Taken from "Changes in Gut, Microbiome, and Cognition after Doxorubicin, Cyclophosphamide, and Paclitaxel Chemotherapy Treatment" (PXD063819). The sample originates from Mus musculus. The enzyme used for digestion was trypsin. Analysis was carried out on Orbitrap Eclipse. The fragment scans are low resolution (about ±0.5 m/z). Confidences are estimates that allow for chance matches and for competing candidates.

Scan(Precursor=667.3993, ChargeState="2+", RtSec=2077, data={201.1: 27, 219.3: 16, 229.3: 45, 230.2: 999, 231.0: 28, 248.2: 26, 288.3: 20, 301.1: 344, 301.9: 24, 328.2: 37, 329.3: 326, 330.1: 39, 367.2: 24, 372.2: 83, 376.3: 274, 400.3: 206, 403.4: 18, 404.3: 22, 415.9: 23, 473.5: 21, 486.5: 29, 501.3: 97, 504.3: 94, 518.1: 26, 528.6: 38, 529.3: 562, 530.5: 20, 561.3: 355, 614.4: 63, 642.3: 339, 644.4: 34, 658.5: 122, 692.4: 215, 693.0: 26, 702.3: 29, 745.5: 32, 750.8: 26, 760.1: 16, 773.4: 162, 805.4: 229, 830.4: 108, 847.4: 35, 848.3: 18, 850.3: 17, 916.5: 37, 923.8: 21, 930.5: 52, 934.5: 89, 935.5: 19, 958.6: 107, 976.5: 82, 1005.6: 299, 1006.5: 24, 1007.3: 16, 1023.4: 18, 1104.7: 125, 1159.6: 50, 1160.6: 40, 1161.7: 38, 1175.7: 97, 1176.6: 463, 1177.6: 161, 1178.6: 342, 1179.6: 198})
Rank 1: [+229.1629]-VAELMGQK[+229.1629] (0.99)
Mods: a TMT 6/10/11-plex tag on the N-terminus and a TMT 6/10/11-plex tag on K8; Theoretical neutral mass: 1332.7841 Da; Error: -0.0 ppm; Intensity explained: 56%; Cleavages seen: 7 of 7; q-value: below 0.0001; Protein match: Dihydropyrimidine dehydrogenase [NADP(+)] (Dpyd, Q8CHR6); Location: 868-875; Protein's organism: Mus musculus; Precursor neutral mass: 1332.784 Da
Explained peaks: b3 at 529.3 | y3 at 561.3 | a1 at 301.1 | b4 at 642.3 | b1 at 329.3 | y7 at 1005.6 | y1 at 376.3 | y5 at 805.4 | y4 at 692.4 | b2 at 400.3 | b5 at 773.4 | prec-H2O(2+) at 658.5 | b6 at 830.4 | b7 at 958.6 | a3 at 501.3 | y2 at 504.3 | y6 at 934.5 | a2 at 372.2 | a4 at 614.4 | a7 at 930.5 | y6-H2O at 916.5 | a5 at 745.5 | y7 isotope at 1006.5 | b3 isotope at 530.5 | y6 isotope at 935.5